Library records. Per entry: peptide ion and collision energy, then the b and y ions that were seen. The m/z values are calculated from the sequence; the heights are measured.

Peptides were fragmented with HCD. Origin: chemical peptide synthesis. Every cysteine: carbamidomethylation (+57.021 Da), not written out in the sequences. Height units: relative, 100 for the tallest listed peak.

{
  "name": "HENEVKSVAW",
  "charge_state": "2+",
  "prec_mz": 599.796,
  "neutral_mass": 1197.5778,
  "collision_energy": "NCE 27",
  "moz": [205.097,267.109,276.134,369.182,375.203,381.152,412.698,462.233,462.235,497.751,510.194,590.330,609.263,689.398,737.358,818.441,824.390,923.458,932.484,994.495,1061.526],
  "int": [59,81,94,4,3,8,17,48,48,67,31,20,100,12,38,8,13,40,51,34,33],
  "label": ["y1","b2","y2","b6++","y3","b3","b7++","b8++","y4","b9++","b4","y5","b5","y6","b6","y7","b7","b8","y8","b9","y9"]
}

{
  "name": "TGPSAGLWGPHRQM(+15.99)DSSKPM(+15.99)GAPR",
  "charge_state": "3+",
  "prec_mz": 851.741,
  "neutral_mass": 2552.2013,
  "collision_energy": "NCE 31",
  "moz": [159.076,175.119,256.129,272.172,322.663,400.230,584.304,644.318,673.342,746.853,746.859,804.373,827.405,863.909,892.420,946.477,985.460,1042.002,1061.504,1061.516,1070.512,1106.007,1106.031,1149.547],
  "int": [14,10,28,17,9,17,29,59,11,24,24,12,12,28,100,44,76,62,27,27,92,45,45,19],
  "label": ["b2","y1","b3","y2","y6++","y4","b7","y6","b13++","y13++","b14++","b15++","b9","y15++","y16++","y9","y17++","y18++","y10","b11","y19++","b21++","y20++","y21++"]
}

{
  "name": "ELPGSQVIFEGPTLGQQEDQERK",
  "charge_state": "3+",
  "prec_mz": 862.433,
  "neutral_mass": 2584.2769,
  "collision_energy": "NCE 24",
  "moz": [147.113,243.134,280.661,559.265,560.315,711.367,714.857,743.368,807.890,881.424,932.443,937.966,987.500,1051.529,1060.502,1095.045,1123.556,1172.082,1230.607,1485.729],
  "int": [2,19,6,4,6,4,6,23,17,43,5,58,34,16,3,14,16,100,4,4],
  "label": ["y1","b2","y4++","y9++","y4","b7","y12++","y13++","y14++","y15++","y7","y16++","y17++","y18++","y8","y19++","y20++","y21++","y10","y13"]
}

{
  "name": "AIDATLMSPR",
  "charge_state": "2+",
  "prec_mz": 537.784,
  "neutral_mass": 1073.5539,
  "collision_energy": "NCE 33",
  "moz": [175.119,185.128,272.172,300.155,359.204,371.193,472.240,490.244,603.328,704.376,716.365,775.413,890.440],
  "int": [26,33,8,34,19,5,7,43,36,43,4,30,100],
  "label": ["y1","b2","y2","b3","y3","b4","b5","y4","y5","y6","b7","y7","y8"]
}

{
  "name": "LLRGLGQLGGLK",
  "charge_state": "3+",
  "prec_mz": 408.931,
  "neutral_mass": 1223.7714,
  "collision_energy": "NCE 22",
  "moz": [147.113,227.175,244.166,260.197,317.218,369.735,374.240,426.277,487.324,499.809,553.382,556.351,610.404,672.404,738.462],
  "int": [29,10,20,11,13,35,100,7,65,35,16,77,23,19,67],
  "label": ["y1","b2","y5++","y2","y3","b7++","y4","b8++","y5","y10++","b5","y11++","b6","y7","b7"]
}